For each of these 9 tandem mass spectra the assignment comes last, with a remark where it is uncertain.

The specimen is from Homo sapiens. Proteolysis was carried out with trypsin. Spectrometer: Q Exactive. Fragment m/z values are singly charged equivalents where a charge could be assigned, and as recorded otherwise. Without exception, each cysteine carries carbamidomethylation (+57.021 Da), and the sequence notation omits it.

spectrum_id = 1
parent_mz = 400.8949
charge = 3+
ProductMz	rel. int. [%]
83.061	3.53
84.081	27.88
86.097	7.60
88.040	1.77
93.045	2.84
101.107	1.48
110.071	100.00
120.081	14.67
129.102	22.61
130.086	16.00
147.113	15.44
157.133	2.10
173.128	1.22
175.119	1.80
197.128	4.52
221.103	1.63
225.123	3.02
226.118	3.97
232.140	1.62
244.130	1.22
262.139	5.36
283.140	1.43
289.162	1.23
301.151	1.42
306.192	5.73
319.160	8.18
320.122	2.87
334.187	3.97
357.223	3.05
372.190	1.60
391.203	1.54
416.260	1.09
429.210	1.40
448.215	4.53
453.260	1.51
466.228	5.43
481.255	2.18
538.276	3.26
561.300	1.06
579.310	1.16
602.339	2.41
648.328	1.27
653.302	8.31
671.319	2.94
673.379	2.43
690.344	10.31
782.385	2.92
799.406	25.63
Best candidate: SRLPVSLSEGR
Reliability: very likely
Also possible: none found
Precursor mass error: +0.5 ppm | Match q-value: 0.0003
Assignments: 86.097 [imm. L/I]; 175.119 [y_1]; 232.140 [y_2]; 357.223 [b_3]; 448.215 [y_4]; 561.300 [y_5]; 648.328 [y_6]

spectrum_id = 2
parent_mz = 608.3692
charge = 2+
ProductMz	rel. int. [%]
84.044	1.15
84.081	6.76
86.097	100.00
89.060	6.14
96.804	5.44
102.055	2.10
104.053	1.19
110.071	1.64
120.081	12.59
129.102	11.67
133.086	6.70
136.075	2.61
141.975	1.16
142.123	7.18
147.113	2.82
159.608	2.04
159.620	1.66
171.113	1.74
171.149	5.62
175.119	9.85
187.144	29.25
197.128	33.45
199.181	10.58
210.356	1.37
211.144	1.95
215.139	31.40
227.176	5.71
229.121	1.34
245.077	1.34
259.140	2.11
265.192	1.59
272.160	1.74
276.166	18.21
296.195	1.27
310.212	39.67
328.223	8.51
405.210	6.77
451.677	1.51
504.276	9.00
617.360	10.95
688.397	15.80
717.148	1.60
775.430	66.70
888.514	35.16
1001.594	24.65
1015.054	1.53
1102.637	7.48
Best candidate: ITLLSALVETR
Reliability: near certain
Also possible: none found
Precursor mass error: +0.3 ppm | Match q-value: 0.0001
Assignments: 84.044 [imm. E-18]; 86.097 [imm. L/I]; 102.055 [imm. E]; 175.119 [y_1]; 187.144 [a_2]; 197.128 [b_2-18]; 199.181 [LL-28 internal]; 215.139 [b_2]; 227.176 [LL internal]; 259.140 [y_2-17]; 272.160 [LSA internal]; 276.166 [y_2]; 310.212 [b_3-18]; 328.223 [b_3]; 405.210 [y_3]; 504.276 [y_4]; 617.360 [y_5]; 688.397 [y_6]; 775.430 [y_7]; 888.514 [y_8]; 1001.594 [y_9]; 1102.637 [y_10]

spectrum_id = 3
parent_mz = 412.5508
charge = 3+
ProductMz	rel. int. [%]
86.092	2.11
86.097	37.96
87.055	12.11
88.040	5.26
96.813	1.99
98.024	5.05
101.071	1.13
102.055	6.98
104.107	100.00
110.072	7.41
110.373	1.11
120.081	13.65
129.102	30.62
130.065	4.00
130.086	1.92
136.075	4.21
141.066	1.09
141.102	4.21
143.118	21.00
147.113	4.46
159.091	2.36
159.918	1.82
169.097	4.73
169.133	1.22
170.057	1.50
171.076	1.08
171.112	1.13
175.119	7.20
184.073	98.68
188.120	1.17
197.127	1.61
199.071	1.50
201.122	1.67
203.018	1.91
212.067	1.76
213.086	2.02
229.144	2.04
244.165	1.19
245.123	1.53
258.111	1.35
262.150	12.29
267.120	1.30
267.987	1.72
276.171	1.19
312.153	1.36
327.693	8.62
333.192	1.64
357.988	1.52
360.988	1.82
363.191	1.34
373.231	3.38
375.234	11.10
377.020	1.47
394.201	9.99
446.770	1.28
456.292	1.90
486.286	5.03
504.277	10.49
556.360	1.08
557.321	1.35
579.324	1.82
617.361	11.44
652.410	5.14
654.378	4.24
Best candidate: NNDFKLELSR
Reliability: near certain
Also possible: none found
Precursor mass error: -0.0 ppm | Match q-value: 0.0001
Assignments: 86.097 [imm. L/I]; 87.055 [a_1]; 88.040 [imm. D]; 102.055 [imm. E]; 120.081 [imm. F]; 175.119 [y_1]; 188.120 [y_3^2]; 212.067 [b_2-17]; 245.123 [y_2-17]; 262.150 [y_2]; 373.231 [y_6^2]; 375.234 [y_3]; 446.770 [y_7^2]; 504.277 [y_4]; 617.361 [y_5]

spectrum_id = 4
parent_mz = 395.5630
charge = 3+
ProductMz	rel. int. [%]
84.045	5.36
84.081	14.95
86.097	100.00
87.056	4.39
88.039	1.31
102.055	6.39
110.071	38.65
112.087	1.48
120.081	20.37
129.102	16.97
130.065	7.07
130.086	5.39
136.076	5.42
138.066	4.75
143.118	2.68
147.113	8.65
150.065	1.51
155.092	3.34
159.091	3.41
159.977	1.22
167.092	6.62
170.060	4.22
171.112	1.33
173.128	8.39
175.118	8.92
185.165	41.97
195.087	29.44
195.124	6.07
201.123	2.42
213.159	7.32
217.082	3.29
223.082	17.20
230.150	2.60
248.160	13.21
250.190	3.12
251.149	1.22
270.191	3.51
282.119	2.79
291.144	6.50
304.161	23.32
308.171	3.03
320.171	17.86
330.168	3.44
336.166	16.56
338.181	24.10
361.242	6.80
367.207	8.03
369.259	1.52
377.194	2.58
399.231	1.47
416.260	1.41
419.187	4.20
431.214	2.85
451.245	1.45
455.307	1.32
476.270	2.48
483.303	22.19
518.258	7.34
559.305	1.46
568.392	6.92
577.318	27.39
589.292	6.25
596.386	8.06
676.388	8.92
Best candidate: RLVNIAVDER
Reliability: near certain
Also possible: none found
Precursor mass error: -0.1 ppm | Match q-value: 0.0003
Assignments: 84.045 [imm. E-18]; 86.097 [imm. L/I]; 87.056 [imm. N]; 88.039 [imm. D]; 102.055 [imm. E]; 112.087 [imm. R-17]; 175.118 [y_1]; 270.191 [b_2]; 304.161 [y_2]; 369.259 [b_3]; 419.187 [y_3]; 455.307 [a_4]; 483.303 [b_4]; 518.258 [y_4]; 568.392 [a_5]; 589.292 [y_5]; 596.386 [b_5]

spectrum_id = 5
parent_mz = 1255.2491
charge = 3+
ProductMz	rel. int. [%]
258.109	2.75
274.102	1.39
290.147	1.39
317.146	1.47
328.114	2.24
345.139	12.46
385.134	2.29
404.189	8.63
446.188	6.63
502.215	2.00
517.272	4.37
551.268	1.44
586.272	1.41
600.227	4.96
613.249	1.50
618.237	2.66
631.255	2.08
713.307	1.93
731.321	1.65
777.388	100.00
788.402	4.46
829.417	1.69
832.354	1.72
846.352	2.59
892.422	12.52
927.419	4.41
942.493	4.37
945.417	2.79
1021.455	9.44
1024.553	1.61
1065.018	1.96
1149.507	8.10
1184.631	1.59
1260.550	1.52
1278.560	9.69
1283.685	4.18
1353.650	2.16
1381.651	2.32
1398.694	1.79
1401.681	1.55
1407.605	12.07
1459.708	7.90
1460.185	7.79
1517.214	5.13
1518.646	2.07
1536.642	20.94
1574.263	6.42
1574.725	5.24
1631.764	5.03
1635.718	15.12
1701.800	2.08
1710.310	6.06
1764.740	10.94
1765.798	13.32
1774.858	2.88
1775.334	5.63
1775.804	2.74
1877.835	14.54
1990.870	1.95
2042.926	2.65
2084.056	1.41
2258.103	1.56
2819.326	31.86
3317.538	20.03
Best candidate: SQETGDLDVGGLQETDKIIEVEEEQEDPYLNDR
Reliability: near certain
Also possible: none found
Precursor mass error: +0.6 ppm | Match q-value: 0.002
Assignments: 258.109 [QE internal]; 274.102 [TGD internal]; 290.147 [y_2]; 317.146 [a_3]; 328.114 [b_3-17]; 345.139 [b_3]; 404.189 [y_3]; 446.188 [b_4]; 517.272 [y_4]; 600.227 [b_6-18]; 618.237 [b_6]; 713.307 [b_7-18]; 731.321 [b_7]; 777.388 [y_6]; 846.352 [b_8]; 892.422 [y_7]; 927.419 [b_9-18]; 945.417 [b_9]; 1021.455 [y_8]; 1065.018 [b_20^2]; 1149.507 [y_9]; 1260.550 [y_10-18]; 1278.560 [y_10]; 1381.651 [y_23^2]; 1407.605 [y_11]; 1459.708 [y_25^2]; 1517.214 [y_26^2]; 1518.646 [y_12-18]; 1536.642 [y_12]; 1635.718 [y_13]; 1701.800 [y_30-17^2]; 1710.310 [y_30^2]; 1764.740 [y_14]; 1765.798 [y_31-18^2]; 1877.835 [y_15]; 2819.326 [y_24]

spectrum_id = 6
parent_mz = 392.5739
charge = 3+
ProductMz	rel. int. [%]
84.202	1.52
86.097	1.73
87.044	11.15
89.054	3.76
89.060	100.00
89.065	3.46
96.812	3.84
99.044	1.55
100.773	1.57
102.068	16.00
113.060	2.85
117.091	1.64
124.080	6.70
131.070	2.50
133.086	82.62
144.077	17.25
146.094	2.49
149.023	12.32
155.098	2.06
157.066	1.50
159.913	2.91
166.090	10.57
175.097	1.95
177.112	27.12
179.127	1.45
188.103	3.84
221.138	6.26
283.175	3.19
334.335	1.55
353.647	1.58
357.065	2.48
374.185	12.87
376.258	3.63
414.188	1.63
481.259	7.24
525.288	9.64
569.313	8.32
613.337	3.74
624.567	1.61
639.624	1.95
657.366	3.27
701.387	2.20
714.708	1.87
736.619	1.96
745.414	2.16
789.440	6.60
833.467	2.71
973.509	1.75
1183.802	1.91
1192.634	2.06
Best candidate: none found

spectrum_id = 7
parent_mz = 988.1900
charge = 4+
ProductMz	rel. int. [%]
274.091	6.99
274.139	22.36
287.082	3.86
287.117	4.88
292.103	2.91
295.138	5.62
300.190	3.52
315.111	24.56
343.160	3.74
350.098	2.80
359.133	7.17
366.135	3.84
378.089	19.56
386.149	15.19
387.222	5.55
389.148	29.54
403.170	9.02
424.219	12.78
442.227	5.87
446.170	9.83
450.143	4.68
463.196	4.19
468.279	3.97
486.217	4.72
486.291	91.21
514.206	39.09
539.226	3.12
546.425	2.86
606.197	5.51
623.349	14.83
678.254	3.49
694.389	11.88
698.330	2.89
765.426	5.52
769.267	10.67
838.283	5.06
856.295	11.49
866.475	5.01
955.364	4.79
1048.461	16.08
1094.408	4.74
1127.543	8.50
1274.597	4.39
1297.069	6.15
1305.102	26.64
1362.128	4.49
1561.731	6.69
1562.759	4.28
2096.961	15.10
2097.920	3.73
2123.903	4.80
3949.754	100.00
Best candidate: DLCGCYSVSSVLPGCAQPWNHGETFTCTAAHPELK
Reliability: very likely
Also possible: none found
Precursor mass error: -0.5 ppm | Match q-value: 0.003
Assignments: 274.139 [SVS internal]; 300.190 [SVL internal]; 315.111 [PGC internal]; 378.089 [CGC internal]; 386.149 [PGCA internal]; 387.222 [SSVL internal]; 389.148 [b_3]; 446.170 [b_4]; 468.279 [y_4-18]; 486.291 [y_4]; 514.206 [PGCAQ internal]; 606.197 [b_5]; 623.349 [y_5]; 694.389 [y_6]; 765.426 [y_7]; 769.267 [b_6]; 838.283 [b_7-18]; 856.295 [b_7]; 866.475 [y_8]; 955.364 [b_8]; 1127.543 [y_10]; 1305.102 [y_23^2]; 1561.731 [y_14]; 3949.754 [parent]

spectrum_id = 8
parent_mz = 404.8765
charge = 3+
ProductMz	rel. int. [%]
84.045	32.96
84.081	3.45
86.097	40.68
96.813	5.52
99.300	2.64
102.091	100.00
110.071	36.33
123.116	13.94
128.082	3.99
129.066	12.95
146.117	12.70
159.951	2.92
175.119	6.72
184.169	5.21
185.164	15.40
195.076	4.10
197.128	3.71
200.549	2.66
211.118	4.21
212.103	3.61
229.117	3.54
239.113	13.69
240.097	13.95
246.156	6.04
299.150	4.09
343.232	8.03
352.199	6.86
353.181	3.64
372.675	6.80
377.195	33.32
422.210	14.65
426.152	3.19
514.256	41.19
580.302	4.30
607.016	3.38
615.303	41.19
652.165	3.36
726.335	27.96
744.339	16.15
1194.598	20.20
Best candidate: QQLVETHMAR
Reliability: near certain
Also possible: none found
Precursor mass error: -0.3 ppm | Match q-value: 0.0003
Assignments: 84.045 [imm. E-18]; 86.097 [imm. L/I]; 110.071 [imm. H]; 175.119 [y_1]; 229.117 [VE internal]; 239.113 [b_2-18]; 240.097 [b_2-17]; 246.156 [y_2]; 299.150 [y_5-18^2]; 352.199 [b_3-18]; 353.181 [b_3-17]; 372.675 [y_6^2]; 377.195 [y_3]; 422.210 [y_7^2]; 514.256 [y_4]; 615.303 [y_5]; 726.335 [y_6-18]; 744.339 [y_6]

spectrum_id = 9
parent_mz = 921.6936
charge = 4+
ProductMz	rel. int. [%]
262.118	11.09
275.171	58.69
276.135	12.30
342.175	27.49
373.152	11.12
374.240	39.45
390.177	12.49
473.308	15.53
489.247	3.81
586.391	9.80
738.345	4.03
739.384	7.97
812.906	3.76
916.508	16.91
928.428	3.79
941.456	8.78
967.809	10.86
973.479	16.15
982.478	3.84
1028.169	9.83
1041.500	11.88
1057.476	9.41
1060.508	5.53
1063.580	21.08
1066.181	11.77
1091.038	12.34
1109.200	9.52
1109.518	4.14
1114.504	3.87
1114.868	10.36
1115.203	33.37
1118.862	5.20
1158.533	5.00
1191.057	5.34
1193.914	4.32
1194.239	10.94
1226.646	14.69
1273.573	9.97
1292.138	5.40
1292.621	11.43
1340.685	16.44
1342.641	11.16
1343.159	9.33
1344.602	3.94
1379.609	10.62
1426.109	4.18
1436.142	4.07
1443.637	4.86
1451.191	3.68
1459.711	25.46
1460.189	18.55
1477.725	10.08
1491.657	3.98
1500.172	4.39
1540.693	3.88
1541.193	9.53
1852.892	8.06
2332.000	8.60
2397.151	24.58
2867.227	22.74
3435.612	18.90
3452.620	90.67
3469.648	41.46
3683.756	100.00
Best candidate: NVQFNYPHTSVTDVTQNNFHNYFGGSEIVVAGK
Reliability: near certain
Also possible: none found
Precursor mass error: +0.3 ppm | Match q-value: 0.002
Assignments: 262.118 [FN internal]; 275.171 [y_3]; 276.135 [QF internal]; 342.175 [b_3]; 374.240 [y_4]; 390.177 [QFN internal]; 473.308 [y_5]; 489.247 [b_4]; 586.391 [y_6]; 739.384 [y_14^2]; 812.906 [y_15^2]; 916.508 [y_10]; 973.479 [y_27^3]; 982.478 [y_18-17^2]; 1041.500 [y_19^2]; 1063.580 [y_11]; 1091.038 [y_20^2]; 1114.868 [y_30^3]; 1115.203 [y_30^3 M+1]; 1226.646 [y_12]; 1292.138 [y_24^2]; 1340.685 [y_13]; 1342.641 [y_25^2]; 1451.191 [y_27-17^2]; 1459.711 [y_27^2]; 1477.725 [y_14]; 1540.693 [b_27-18^2]; 1541.193 [b_27-17^2]; 1852.892 [y_17]; 2397.151 [y_22]; 3452.620 [y_31-18]; 3683.756 [parent]